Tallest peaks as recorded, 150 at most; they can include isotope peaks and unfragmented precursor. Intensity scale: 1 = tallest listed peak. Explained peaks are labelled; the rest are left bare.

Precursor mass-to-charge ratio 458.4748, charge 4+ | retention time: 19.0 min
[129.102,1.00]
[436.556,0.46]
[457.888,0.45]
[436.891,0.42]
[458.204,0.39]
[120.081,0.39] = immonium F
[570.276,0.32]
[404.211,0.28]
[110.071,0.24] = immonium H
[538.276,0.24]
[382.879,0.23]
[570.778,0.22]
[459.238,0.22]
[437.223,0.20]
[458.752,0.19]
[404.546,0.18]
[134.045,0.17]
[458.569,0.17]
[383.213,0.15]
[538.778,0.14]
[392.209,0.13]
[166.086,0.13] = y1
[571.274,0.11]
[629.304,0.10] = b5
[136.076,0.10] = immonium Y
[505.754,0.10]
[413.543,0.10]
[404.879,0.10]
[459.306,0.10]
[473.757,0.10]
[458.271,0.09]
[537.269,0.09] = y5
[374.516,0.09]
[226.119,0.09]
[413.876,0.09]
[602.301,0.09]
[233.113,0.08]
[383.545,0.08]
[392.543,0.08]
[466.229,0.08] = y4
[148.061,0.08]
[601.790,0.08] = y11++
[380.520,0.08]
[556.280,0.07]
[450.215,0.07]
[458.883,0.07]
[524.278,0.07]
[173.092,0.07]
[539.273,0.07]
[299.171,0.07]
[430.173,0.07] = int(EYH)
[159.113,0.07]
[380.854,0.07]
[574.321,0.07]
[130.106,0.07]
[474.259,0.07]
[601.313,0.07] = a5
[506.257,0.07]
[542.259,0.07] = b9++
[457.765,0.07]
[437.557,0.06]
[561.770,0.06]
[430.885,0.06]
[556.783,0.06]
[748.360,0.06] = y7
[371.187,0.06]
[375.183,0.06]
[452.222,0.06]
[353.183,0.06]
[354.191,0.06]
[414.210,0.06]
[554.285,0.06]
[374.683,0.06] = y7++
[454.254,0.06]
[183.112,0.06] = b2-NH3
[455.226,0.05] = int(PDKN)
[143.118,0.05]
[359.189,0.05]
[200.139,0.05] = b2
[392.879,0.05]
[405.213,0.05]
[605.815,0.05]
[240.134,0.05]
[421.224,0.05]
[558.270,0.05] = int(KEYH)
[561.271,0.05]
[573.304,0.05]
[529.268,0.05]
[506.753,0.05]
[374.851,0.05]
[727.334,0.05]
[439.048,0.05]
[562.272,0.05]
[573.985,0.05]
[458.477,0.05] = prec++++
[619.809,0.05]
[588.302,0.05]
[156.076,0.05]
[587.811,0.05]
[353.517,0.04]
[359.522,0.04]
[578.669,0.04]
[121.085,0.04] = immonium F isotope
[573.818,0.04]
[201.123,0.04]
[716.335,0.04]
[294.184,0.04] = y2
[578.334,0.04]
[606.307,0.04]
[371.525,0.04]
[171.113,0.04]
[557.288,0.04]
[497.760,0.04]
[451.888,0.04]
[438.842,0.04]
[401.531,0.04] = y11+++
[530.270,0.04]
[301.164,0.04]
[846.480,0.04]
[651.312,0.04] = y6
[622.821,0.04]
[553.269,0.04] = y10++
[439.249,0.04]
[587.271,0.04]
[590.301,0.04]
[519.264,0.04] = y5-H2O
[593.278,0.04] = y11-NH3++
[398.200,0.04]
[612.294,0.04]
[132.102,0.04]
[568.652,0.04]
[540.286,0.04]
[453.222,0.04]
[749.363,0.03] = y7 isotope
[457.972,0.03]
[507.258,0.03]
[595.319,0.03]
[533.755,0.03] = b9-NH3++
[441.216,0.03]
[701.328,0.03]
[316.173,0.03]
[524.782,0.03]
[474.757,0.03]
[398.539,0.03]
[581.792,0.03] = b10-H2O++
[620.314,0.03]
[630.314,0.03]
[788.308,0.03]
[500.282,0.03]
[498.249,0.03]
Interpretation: AKEYHPDKNPNAGDKF
Chance of being right: 99%
PTMs: none | Elemental formula: C81H119N23O26 | Calculated monoisotopic mass: 1829.8697 Da | Precursor mass error: +0.2 ppm | Matched intensity: 16% | From protein: DnaJ homolog subfamily A member 2 (DNAJA2, O60884) | Residues: 32-47 | Organism: Homo sapiens | Neutral mass: 1829.870 Da

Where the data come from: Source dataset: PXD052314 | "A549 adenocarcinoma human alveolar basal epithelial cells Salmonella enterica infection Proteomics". Species listed for the study: Escherichia coli and Homo sapiens. No protease was used to prepare these peptides. Setup: Orbitrap Exploris 480, HCD.